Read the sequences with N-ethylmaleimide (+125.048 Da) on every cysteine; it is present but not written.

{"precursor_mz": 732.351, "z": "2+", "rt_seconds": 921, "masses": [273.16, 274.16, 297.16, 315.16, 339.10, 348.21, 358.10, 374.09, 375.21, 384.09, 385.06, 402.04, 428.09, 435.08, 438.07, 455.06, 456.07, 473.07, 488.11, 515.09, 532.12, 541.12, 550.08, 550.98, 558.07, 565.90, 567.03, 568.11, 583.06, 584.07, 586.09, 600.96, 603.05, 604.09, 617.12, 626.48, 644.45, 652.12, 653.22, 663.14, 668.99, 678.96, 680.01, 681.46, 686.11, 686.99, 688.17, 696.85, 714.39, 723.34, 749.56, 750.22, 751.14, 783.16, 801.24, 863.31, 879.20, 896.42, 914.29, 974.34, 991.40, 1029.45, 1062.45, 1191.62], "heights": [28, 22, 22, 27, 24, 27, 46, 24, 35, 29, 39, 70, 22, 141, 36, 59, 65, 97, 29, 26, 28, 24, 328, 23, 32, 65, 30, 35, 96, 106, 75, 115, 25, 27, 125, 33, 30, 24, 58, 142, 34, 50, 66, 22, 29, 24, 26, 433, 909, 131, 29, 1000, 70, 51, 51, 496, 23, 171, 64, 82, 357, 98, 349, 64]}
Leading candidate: TGNEAQISIDSNSK (prob. 99%)
Chemical formula: C58H98N18O26 | Share of listed intensity explained: 76% | Cleavages seen: 9 of 13 | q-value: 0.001 | Residues whose order the peaks leave open: T1-G2, N3-E4, N12-K14
Fragment annotation:
348.21 y_3
374.09 a_4
384.09 b_4-H2O
385.06 b_4-NH3
402.04 b_4
435.08 y_4
455.06 b_5-H2O
456.07 b_5-NH3
473.07 b_5
532.12 y_5-H2O
550.08 y_5
550.98 y_5 isotope
583.06 b_6-H2O
584.07 b_6-NH3
600.96 b_6
653.22 y_12++
663.14 y_6
714.39 b_7
723.34 precursor-H2O++
750.22 y_7
751.14 y_7 isotope
783.16 b_8-H2O
801.24 b_8
863.31 y_8
896.42 b_9-H2O
914.29 b_9
974.34 y_9-NH3
991.40 y_9
1029.45 b_10
1062.45 y_10

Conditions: Digestion enzyme: trypsin. The instrument was Orbitrap Fusion Lumos, and the fragmentation method was CID. Fragments were measured at unit resolution, so match them within 0.5 m/z.